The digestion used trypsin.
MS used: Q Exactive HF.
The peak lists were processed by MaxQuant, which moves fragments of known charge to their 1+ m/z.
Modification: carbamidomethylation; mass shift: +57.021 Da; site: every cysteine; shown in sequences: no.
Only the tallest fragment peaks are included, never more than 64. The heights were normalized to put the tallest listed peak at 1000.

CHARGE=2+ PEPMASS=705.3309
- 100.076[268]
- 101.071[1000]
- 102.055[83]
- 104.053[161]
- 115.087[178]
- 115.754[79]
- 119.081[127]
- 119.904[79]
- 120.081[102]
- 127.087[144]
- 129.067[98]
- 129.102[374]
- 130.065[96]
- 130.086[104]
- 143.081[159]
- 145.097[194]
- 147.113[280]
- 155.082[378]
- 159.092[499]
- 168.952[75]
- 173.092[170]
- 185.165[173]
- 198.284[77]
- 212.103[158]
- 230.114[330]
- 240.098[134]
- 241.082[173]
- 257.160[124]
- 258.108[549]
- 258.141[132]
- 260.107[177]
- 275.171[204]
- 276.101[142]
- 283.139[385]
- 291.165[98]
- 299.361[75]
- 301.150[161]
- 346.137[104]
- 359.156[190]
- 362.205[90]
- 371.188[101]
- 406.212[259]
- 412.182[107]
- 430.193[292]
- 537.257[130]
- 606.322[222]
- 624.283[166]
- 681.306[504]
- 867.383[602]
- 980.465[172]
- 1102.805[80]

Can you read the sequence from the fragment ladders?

Since the precursor at m/z 705.3309 has charge 2+, its neutral mass is 1408.647 Da.

y fragments, read from the C-terminus, starting with one water and one proton (19.018):
y1 147.113: +128.095 = K
y2 275.171: +128.058 = Q
y3 406.212: +131.041 = M
y4 537.257: +131.045 = M
y5 624.283: +87.026 = S
y6 681.306: +57.023 = G
y7 867.383: +186.077 = W
y8 980.465: +113.082 = L/I
Step from the final y ion to the whole peptide (MH+): 429.19 = residues not identified by this step

b fragments, read from the N-terminus, starting with one proton (1.007):
b2 173.092: +172.085 = tentatively A + T, order unknown
b3 301.150: +128.058 = Q
b4 430.193: +129.043 = E

These singly charged ions give only part of the sequence: <172.085>QELWGSMMQK. L is written for L/I.

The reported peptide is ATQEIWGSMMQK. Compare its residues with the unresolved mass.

AT weighs 172.085, for the gap of 172.085.
The peptide's calculated mass is 1408.648 Da.

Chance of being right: 99%
Assigned peaks:
101.071  Imm-Q
102.055  Imm-E
104.053  Imm-M
129.102  y1-H2O
130.086  y1-NH3
145.097  a2
147.113  y1
155.082  b2-H2O
159.092  Imm-W
173.092  b2
212.103  internal TQ-H2O
230.114  internal TQ
240.098  internal QE-H2O
257.160  y2-H2O
258.108  internal QE
258.141  y2-NH3
260.107  internal MQ
275.171  y2
276.101  internal GSM
283.139  b3-H2O
301.150  b3
359.156  internal TQE
406.212  y3
412.182  b4-H2O
430.193  b4
537.257  y4
624.283  y5
681.306  y6
867.383  y7
980.465  y8